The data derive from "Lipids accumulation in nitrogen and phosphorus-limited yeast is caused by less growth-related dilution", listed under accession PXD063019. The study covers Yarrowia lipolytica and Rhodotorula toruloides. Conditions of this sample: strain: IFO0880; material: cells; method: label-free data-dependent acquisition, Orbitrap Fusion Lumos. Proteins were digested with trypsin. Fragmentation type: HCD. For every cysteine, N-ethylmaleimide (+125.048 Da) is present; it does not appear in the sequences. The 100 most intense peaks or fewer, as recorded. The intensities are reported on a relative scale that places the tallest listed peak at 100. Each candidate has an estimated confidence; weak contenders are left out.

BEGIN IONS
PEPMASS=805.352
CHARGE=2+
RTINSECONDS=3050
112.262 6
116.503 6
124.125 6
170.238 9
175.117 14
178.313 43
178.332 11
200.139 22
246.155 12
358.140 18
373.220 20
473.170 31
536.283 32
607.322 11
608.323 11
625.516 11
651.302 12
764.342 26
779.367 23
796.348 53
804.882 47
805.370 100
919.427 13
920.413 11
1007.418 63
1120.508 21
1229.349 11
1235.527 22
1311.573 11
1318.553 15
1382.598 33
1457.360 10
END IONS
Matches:
* QVM[Oxidation]DICGADYPTR, 0.99
Calculated mass: 1608.6912 Da
Share of listed intensity explained: 49%
Order not shown by the fragments: Q1-V2, G7-A8, P11-T12
Annotated peaks:
175.12  y1
373.22  y3
536.28  y4
651.30  y5
779.37  y7
1007.42  y8
1120.51  y9
1235.53  y10
1382.60  y11
358.14  b3-NH3
473.17  b4-NH3
200.14  a2
796.35  parent-H2O++